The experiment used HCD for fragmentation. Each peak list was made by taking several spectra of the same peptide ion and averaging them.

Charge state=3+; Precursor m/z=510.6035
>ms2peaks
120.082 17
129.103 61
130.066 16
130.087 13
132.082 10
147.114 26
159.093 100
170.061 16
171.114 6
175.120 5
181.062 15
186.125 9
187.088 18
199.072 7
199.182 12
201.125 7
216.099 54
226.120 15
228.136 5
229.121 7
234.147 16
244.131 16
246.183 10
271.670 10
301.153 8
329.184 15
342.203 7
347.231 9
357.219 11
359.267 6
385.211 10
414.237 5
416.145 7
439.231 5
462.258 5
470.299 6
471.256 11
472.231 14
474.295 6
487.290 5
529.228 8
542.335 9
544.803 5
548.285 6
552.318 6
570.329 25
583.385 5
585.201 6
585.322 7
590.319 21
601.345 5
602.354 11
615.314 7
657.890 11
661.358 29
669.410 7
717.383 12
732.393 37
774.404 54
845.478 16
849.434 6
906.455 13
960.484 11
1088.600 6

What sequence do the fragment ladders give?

The precursor has m/z 510.6035 and charge 3+, which gives a neutral mass of 1528.789 Da.

Start at 19.018 (water plus a proton) and follow the y series from the C-terminus:
y1 147.114: +128.096 = K
y2 246.183: +99.069 = V
y3 359.267: +113.084 = L/I
y4 474.295: +115.028 = D
y5 602.354: +128.059 = Q
y6 717.383: +115.029 = D
y7 774.404: +57.021 = G
y8 960.484: +186.080 = W
Subtract the last y ion from the whole peptide (MH+): 569.31 = unidentified residues

b series, reading in from the N-terminus, initial value a proton (1.007):
b2 186.125: +185.118 = maybe G + K; order not shown
b3 301.153: +115.028 = D
b4 414.237: +113.084 = L/I
b5 471.256: +57.019 = G
b6 570.329: +99.073 = V

The steps fix <gap 185.118>DLGVWGDQDLVK, where a mass stands for residues that they leave open. Read L as L or I.

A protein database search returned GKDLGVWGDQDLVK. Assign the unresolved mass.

185.118: GK, 185.116 by calculation
The peptide's calculated mass is 1528.789 Da.

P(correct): 0.99
Ion assignments: immonium W = 159.093; y1-H2O = 129.103; y7 = 774.404; y1 = 147.114; b6 = 570.329; y8-NH3 2+ = 472.231; y1-NH3 = 130.087; y6 = 717.383; y5 = 602.354; int KDL = 357.219; y8 = 960.484; b5 = 471.256; int DLGV = 385.211; y2 = 246.183; a6 = 542.335; b2 = 186.125; b3 = 301.153; int GDQD = 416.145; y5-NH3 = 585.322; b6-H2O = 552.318; y3 = 359.267; y4 = 474.295; b4 = 414.237